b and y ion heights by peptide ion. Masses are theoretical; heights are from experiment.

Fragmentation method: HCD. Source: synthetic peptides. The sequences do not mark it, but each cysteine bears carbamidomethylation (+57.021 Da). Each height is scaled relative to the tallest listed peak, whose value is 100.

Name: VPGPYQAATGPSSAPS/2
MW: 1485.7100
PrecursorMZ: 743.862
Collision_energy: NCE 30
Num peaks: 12
203.103 100 y2
254.150 2 b3
274.140 5 y3
361.172 2 y4
514.266 1 b5
642.325 6 b6
713.362 3 b7
784.399 9 b8
885.446 8 b9
942.468 17 b10
1126.553 1 b12
1284.622 14 b14

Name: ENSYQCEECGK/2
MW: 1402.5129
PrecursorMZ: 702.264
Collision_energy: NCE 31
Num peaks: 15
147.113 8 y1
204.134 22 y2
244.093 18 b2
331.125 13 b3
364.165 41 y3
455.673 8 y7^2
493.208 26 y4
537.205 7 y8^2
622.247 32 b5
622.250 32 y5
782.277 100 b6
782.281 100 y6
910.339 66 y7
1073.403 36 y8
1160.435 43 y9

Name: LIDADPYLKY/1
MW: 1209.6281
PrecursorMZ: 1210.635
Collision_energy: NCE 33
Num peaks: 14
227.175 15 b2
310.176 29 y2
342.202 10 b3
413.239 10 b4
423.260 17 y3
528.266 40 b5
586.324 5 y4
625.319 8 b6
683.376 100 y5
788.383 40 b7
798.403 8 y6
869.440 8 y7
901.467 17 b8
984.467 6 y8

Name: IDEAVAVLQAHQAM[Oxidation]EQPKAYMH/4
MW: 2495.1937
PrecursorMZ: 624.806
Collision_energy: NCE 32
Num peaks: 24
156.077 100 y1
229.118 82 b2
287.117 20 y2
358.161 32 b3
373.686 7 y6^2
429.198 23 b4
450.181 7 y3
496.224 4 y12^3
521.218 6 y4
528.266 5 b5
600.284 18 y15^3
633.306 13 y16^3
656.985 30 y17^3
690.008 4 y18^3
743.832 23 y12^2
746.365 38 y6
747.375 35 b14^2
779.350 24 y13^2
843.380 21 y14^2
874.424 15 y7
899.922 31 y15^2
949.456 21 y16^2
984.975 37 y17^2
1034.509 14 y18^2

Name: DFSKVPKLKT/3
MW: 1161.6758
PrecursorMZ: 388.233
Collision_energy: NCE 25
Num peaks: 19
120.066 7 y1
248.160 4 y2
263.103 11 b2
293.700 12 y5^2
343.234 5 y6^2
361.245 5 y3
407.281 8 y7^2
450.797 100 y8^2
458.269 1 b8^2
478.230 3 b4
489.340 5 y4
522.316 8 b9^2
524.332 14 y9^2
577.298 6 b5
586.392 40 y5
674.351 1 b6
685.461 14 y6
813.556 1 y7
915.530 2 b8

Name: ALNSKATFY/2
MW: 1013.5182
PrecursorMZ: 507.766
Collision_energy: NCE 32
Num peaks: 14
182.081 100 y1
185.128 60 b2
299.171 8 b3
329.150 23 y2
386.203 7 b4
501.234 2 y4
514.298 7 b5
585.336 10 b6
629.329 19 y5
686.383 25 b7
716.361 27 y6
830.404 80 y7
833.452 14 b8
943.488 2 y8

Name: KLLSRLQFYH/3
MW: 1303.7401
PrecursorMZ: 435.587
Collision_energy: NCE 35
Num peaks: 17
156.077 100 y1
242.186 1 b2
319.140 13 y2
355.270 1 b3
420.277 1 b7^2
432.230 1 y6^2
466.208 3 y3
475.746 6 y7^2
493.811 1 b8^2
532.288 24 y8^2
588.830 21 y9^2
707.351 1 y5
839.546 1 b7
863.452 1 y6
950.484 3 y7
986.615 1 b8
1063.568 1 y8

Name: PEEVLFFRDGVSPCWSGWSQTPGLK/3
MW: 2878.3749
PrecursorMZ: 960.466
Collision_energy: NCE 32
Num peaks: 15
147.113 22 y1
227.103 42 b2
356.145 65 b3
414.271 100 y4
455.214 30 b4
515.319 15 y5
730.409 25 y7
752.356 14 y13^2
973.510 28 y9
1060.542 32 y10
1156.549 22 y20^2
1213.092 20 y21^2
1246.621 22 y11
1289.652 13 b11
1376.684 23 b12

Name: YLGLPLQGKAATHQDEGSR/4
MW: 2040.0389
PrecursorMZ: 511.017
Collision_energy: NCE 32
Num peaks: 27
175.119 2 y1
277.155 12 b2
319.172 2 y3
334.176 6 b3
414.683 3 y7^2
447.260 1 b4
448.215 4 y4
462.224 2 y13^3
465.207 1 y8^2
499.918 3 y14^3
532.269 100 y15^3
536.244 3 y10^2
563.242 4 y5
569.964 5 y16^3
588.971 18 y17^3
600.292 2 y11^2
626.666 5 y18^3
628.803 11 y12^2
691.301 4 y6
692.832 11 y13^2
749.374 6 y14^2
797.900 18 y15^2
828.359 1 y7
929.407 1 y8
1000.444 1 y9
1071.481 1 y10
1256.598 1 y12

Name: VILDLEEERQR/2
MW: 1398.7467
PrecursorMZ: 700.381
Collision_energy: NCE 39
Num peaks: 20
175.119 46 y1
213.160 71 b2
303.178 20 y2
326.244 4 b3
359.186 21 y5^2
423.707 9 y6^2
441.271 15 b4
459.279 15 y3
480.249 100 y7^2
537.762 8 y8^2
588.321 11 y4
594.304 26 y9^2
650.846 20 y10^2
717.364 8 y5
846.406 9 y6
959.490 13 y7
1074.517 12 y8
1097.584 5 b9
1187.601 15 y9
1225.642 2 b10

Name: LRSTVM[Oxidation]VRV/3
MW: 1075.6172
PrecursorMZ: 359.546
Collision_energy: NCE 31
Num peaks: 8
118.086 68 y1
270.192 17 b2
274.187 37 y2
357.224 55 b3
373.256 41 y3
458.272 100 b4
520.291 79 y4
557.341 32 b5